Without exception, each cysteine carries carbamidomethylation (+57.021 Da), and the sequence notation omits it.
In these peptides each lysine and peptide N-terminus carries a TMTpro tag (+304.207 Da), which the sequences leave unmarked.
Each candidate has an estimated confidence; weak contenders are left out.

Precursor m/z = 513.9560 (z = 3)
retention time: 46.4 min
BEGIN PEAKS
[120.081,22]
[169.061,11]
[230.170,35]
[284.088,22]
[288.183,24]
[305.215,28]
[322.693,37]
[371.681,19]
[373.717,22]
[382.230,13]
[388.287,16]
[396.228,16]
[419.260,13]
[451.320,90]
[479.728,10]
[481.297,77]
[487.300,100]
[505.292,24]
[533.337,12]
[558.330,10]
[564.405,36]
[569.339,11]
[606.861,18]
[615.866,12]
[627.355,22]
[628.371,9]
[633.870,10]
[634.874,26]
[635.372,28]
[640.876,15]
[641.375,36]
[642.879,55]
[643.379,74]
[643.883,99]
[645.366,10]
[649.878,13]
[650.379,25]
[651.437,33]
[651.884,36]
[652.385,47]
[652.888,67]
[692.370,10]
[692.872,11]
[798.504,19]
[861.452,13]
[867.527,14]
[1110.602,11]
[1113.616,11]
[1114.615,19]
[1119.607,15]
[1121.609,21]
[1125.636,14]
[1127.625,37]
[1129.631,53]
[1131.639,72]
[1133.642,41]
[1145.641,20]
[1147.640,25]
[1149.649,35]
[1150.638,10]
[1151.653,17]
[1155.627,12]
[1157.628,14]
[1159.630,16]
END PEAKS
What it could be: {"NRS(ph)FSLK": "99%"}
PTMs: phosphorylation on S3
Formula: C53[13C]14H113N14[15N]4O20P
Calculated mass: 1538.8467 Da
Matched intensity: 26%
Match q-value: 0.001
Residues whose order the peaks leave open: none
Peak labels:
120.081 → imm(F)
288.183 → b2^2+
305.215 → whole tag
322.693 → b3-H3PO4^2+
371.681 → b3^2+
396.228 → b4-H3PO4^2+
419.260 → b1
451.320 → y1
479.728 → b5-H2O^2+
481.297 → p-H3PO4^3+
558.330 → b2-NH3
564.405 → y2
651.437 → y3
798.504 → y4
867.527 → y5-H3PO4
1121.609 → y6

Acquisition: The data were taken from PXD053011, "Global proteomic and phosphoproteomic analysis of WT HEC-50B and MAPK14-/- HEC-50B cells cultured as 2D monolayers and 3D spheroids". Source species: Homo sapiens. Enzyme: trypsin. Spectra were recorded on Orbitrap Exploris 480 using HCD fragmentation.